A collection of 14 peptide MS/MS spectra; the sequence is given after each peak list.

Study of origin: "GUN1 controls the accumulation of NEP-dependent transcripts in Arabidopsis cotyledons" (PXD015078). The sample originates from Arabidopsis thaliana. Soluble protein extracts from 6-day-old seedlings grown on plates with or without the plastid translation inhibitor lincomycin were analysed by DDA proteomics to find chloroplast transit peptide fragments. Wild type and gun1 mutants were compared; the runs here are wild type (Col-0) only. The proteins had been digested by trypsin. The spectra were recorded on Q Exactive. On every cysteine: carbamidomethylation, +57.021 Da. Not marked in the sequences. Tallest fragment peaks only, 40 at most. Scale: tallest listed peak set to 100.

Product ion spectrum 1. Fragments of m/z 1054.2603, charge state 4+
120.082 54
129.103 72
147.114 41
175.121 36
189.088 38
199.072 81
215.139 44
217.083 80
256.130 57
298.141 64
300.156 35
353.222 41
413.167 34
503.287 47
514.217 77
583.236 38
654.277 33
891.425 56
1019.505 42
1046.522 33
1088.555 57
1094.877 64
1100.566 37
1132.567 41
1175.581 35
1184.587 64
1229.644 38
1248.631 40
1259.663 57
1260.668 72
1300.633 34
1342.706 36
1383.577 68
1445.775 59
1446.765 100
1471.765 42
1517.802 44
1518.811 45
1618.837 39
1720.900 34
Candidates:
- ESVDTSAELGAVTDEVDKPSSM[+15.9949]LDHIELEFEAHINELK (90%)
Mass error: +5.3 ppm
Fragment ions:
120.082,immonium F
129.103,y1-H2O
147.114,y1
189.088,a2
199.072,b2-H2O
217.083,b2
298.141,b3-H2O
300.156,int(ELG)
413.167,b4-H2O
503.287,y4
514.217,b5-H2O
1094.877,y29^3
1100.566,y9
1132.567,y30^3
1175.581,y31^3
1184.587,y20^2
1248.631,y21^2
1342.706,y11
1471.765,y12

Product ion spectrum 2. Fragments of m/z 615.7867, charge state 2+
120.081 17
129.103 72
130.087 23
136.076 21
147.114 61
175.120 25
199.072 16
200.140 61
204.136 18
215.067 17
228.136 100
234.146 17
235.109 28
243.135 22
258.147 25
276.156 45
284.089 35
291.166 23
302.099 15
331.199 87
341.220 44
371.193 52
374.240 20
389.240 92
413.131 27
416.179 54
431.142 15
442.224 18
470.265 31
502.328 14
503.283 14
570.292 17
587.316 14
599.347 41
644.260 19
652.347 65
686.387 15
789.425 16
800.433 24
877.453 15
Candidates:
- [+42.0106]-GDSENVQQPSK (99%)
Mass error: +5.2 ppm
Fragment ions:
129.103,y1-H2O
130.087,y1-NH3
147.114,y1
215.067,b2
234.146,y2
284.089,b3-H2O
302.099,b3
331.199,y3
413.131,b4-H2O
431.142,b4
570.292,y5-NH3
587.316,y5
644.260,b6
686.387,y6
800.433,y7

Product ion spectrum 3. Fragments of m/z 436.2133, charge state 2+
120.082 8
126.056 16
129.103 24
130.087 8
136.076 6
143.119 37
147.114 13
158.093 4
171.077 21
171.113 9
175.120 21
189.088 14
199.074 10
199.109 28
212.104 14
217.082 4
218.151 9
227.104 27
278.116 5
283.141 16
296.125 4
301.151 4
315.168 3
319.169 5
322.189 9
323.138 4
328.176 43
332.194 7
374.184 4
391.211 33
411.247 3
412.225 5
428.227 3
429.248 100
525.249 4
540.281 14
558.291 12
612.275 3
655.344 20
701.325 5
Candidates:
- ESPEPNAK (99%)
Mass error: +4.3 ppm
Fragment ions:
129.103,y1-H2O
130.087,y1-NH3
147.114,y1
189.088,a2
199.074,b2-H2O
199.109,int(PE-CO)
212.104,int(PN)
217.082,b2
218.151,y2
227.104,int(PE)
283.141,int(PNA)
296.125,b3-H2O
315.168,y3-NH3
319.169,y6-H2O^2
328.176,y6^2
332.194,y3
412.225,y4-NH3
429.248,y4
540.281,y5-H2O
558.291,y5
655.344,y6

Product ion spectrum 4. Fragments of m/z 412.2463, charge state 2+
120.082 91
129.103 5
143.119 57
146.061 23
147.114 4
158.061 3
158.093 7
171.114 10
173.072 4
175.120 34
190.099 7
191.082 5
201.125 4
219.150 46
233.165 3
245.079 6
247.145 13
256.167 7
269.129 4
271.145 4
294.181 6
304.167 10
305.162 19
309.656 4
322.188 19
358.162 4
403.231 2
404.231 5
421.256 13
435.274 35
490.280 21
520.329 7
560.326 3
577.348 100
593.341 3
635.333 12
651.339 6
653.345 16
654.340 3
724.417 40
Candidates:
- VFGVVFR (99%)
Mass error: +3.4 ppm
Fragment ions:
120.082,immonium F
158.093,y1-NH3
175.120,y1
219.150,a2
247.145,b2
256.167,int(GVV)
304.167,b3
305.162,y2-NH3
322.188,y2
403.231,b4
404.231,y3-NH3
421.256,y3
520.329,y4
560.326,y5-NH3
577.348,y5
724.417,y6

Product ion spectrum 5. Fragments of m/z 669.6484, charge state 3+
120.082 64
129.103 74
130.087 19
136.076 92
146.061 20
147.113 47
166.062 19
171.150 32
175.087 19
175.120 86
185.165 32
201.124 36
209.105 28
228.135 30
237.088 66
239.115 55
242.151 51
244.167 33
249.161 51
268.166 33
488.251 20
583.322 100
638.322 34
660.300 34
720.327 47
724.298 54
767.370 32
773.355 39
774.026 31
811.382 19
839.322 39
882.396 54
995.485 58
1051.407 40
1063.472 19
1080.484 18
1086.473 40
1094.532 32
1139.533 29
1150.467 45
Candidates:
- IQVQNPIVEM[+15.9949]DGDEM[+15.9949]TR (90%)
Mass error: +7.4 ppm
Fragment ions:
175.120,y1
242.151,b2
488.251,y4-CH4SO
583.322,b5
660.300,y6-CH4SO
724.298,y6
839.322,y7
1051.407,y9-CH4SO
1150.467,y10-CH4SO

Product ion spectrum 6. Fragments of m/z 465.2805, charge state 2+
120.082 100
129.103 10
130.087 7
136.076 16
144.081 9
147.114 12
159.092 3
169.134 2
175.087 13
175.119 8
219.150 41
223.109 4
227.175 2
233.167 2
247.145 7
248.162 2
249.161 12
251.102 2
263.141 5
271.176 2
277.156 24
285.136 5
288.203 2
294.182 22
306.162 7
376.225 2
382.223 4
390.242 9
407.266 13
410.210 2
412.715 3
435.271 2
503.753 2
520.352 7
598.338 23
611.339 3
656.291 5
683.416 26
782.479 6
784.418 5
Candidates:
- FVYLLFK (99%)
Mass error: +4.5 ppm
Fragment ions:
120.082,immonium F
129.103,y1-H2O
130.087,y1-NH3
136.076,immonium Y
147.114,y1
219.150,a2
227.175,int(LL)
247.145,b2
263.141,int(VY)
277.156,y2-NH3
294.182,y2
376.225,int(VYL)
390.242,y3-NH3
407.266,y3
410.210,b3
520.352,y4
683.416,y5
782.479,y6

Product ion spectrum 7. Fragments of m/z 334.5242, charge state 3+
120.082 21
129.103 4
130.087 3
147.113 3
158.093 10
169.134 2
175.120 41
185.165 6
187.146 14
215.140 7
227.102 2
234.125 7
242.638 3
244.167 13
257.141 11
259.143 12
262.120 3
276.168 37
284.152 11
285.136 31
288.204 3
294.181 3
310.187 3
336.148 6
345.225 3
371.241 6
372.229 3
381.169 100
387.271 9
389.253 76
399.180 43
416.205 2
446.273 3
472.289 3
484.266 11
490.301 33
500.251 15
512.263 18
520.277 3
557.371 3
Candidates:
- HFNITLTR (99%)
Mass error: +5.3 ppm
Fragment ions:
120.082,immonium F
158.093,y1-NH3
175.120,y1
187.146,int(IT-CO)
215.140,int(IT)
234.125,int(FN-CO)
257.141,a2
259.143,y2-NH3
262.120,int(FN)
276.168,y2
285.136,b2
371.241,y3-H2O
372.229,y3-NH3
381.169,b3-H2O
389.253,y3
399.180,b3
472.289,y4-H2O
484.266,a4
490.301,y4
512.263,b4

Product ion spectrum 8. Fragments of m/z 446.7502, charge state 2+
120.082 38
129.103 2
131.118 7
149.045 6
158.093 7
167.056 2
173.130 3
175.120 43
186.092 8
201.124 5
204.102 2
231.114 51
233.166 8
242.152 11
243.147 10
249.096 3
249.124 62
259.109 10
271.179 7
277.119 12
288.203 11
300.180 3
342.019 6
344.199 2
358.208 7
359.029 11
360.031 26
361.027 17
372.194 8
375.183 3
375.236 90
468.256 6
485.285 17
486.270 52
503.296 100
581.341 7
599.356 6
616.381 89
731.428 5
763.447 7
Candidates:
- EFLQSLR (99%)
Mass error: +5.0 ppm
Fragment ions:
120.082,immonium F
158.093,y1-NH3
173.130,int(SL-CO)
175.120,y1
201.124,int(SL)
242.152,int(LQ)
243.147,y4-H2O^2
249.124,a2
259.109,b2-H2O
271.179,y2-NH3
277.119,b2
288.203,y2
300.180,y5-NH3^2
358.208,y3-NH3
372.194,b3-H2O
375.236,y3
485.285,y4-H2O
486.270,y4-NH3
503.296,y4
599.356,y5-NH3
616.381,y5
763.447,y6

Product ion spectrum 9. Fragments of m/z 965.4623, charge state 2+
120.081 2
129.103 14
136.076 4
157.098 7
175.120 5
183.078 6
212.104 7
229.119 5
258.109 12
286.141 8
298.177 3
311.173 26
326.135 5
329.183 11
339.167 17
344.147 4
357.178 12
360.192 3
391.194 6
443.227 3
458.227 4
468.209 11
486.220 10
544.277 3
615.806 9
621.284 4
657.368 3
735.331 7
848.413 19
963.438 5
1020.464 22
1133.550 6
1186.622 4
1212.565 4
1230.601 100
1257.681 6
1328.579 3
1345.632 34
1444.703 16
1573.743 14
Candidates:
- EAGVEVDPLGDLNTESER (99%)
Mass error: +7.1 ppm
Fragment ions:
129.103,int(GV-CO)
157.098,int(GV)
175.120,y1
183.078,b2-H2O
229.119,int(VE)
258.109,b3
286.141,int(GVE)
326.135,int(EVD-H2O)
329.183,a4
339.167,b4-H2O
344.147,int(EVD)
357.178,b4
391.194,y3
458.227,a5
468.209,b5-H2O
486.220,b5
615.806,y11^2
621.284,y5
735.331,y6
848.413,y7
963.438,y8
1020.464,y9
1133.550,y10
1230.601,y11
1345.632,y12
1444.703,y13
1573.743,y14

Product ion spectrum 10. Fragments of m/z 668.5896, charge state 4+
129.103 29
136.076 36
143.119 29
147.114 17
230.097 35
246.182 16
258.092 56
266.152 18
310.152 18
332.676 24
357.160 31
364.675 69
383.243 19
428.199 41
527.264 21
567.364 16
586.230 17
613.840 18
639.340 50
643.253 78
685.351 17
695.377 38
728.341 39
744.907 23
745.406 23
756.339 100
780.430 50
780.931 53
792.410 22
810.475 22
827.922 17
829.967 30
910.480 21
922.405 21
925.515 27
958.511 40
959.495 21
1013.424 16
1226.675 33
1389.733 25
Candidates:
- TAHEM[+15.9949]GIPCVAVYSTIDKDALHVK (99%)
Mass error: +5.5 ppm
Fragment ions:
129.103,y1-H2O
136.076,immonium Y
147.114,y1
230.097,int(PC-CO)
246.182,y2
258.092,int(PC)
310.152,b3
357.160,int(PCV)
383.243,y3
428.199,int(GIPC)
527.264,int(PCVAV)
567.364,y5
586.230,b5
613.840,y11^2
639.340,y17^3
643.253,b6
695.377,y12^2
728.341,a7
744.907,y13^2
745.406,y13^2+i
756.339,b7
780.430,y14^2
780.931,y14^2+i
829.967,y15^2
925.515,y8
958.511,y17^2
1013.424,b9
1226.675,y11
1389.733,y12

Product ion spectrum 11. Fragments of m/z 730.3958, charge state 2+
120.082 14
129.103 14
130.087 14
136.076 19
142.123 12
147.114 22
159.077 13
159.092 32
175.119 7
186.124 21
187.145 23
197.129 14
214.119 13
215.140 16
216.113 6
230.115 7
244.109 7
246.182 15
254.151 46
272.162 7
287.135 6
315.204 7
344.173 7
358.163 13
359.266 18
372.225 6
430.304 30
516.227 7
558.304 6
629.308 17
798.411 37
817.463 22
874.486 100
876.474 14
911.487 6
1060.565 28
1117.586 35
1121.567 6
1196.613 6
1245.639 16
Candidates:
- LTGAGWGGCAVALVK (99%)
Mass error: +8.0 ppm
Fragment ions:
129.103,y1-H2O
130.087,y1-NH3
147.114,y1
159.077,int(TG)
159.092,immonium W
187.145,a2
197.129,b2-H2O
215.140,b2
216.113,int(GW-CO)
230.115,int(TGA)
244.109,int(GW)
246.182,y2
254.151,b3-H2O
272.162,b3
287.135,int(TGAG)
359.266,y3
430.304,y4
817.463,y8
874.486,y9
1060.565,y10
1117.586,y11
1245.639,y13

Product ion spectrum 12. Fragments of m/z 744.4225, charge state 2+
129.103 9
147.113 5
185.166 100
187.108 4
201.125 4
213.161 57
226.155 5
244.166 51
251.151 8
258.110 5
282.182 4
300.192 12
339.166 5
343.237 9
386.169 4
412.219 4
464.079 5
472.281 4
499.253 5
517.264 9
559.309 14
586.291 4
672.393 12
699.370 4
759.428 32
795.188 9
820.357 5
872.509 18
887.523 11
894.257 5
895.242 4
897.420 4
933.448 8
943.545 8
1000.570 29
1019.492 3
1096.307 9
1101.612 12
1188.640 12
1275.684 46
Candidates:
- IVSSTGALSLSEVPK (99%)
Mass error: +4.1 ppm
Fragment ions:
129.103,y1-H2O
147.113,y1
185.166,a2
187.108,int(VS)
201.125,int(LS)
213.161,b2
226.155,y2-H2O
244.166,y2
282.182,b3-H2O
300.192,b3
343.237,y3
472.281,y4
559.309,y5
672.393,y6
759.428,y7
872.509,y8
943.545,y9
1000.570,y10
1101.612,y11
1188.640,y12
1275.684,y13

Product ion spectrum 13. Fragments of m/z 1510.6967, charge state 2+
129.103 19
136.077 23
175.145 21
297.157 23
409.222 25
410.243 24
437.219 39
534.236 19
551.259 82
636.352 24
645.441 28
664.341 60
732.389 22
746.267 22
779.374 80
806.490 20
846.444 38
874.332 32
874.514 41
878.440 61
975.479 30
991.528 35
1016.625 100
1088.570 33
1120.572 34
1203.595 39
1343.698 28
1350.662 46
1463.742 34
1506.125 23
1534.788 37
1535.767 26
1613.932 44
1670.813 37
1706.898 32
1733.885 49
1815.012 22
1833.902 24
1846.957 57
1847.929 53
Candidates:
- NAEPTECEEQVAQALFDLENTNQELK (90%)
Mass error: +2.4 ppm
Fragment ions:
129.103,y1-H2O
732.389,y6
746.267,int(PTECEE)
846.444,y7
975.479,y8
1088.570,y9
1203.595,y10
1350.662,y11
1463.742,y12
1534.788,y13
1733.885,y15

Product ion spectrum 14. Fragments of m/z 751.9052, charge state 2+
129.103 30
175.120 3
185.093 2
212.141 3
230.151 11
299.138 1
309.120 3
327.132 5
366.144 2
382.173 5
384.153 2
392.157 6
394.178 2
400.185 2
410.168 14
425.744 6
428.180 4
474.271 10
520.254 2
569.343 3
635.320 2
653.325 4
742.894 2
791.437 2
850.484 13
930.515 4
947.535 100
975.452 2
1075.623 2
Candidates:
- [-17.0265]-QNTTKPPPSPSPLR (90%)
Mass error: +4.6 ppm | From protein: UDP-glucuronic acid decarboxylase 3 (UXS3, Q9FIE8)
Fragment ions:
175.120,y1
185.093,int(PS)
212.141,int(TK-H2O)
230.151,int(TK)
299.138,a3
309.120,b3-H2O
327.132,b3
400.185,a4
410.168,b4-H2O
425.744,y8^2
428.180,b4
474.271,y9^2
569.343,y5
635.320,b6-H2O
653.325,b6
742.894,precursor-H2O^2
850.484,y8
930.515,y9-NH3
947.535,y9
1075.623,y10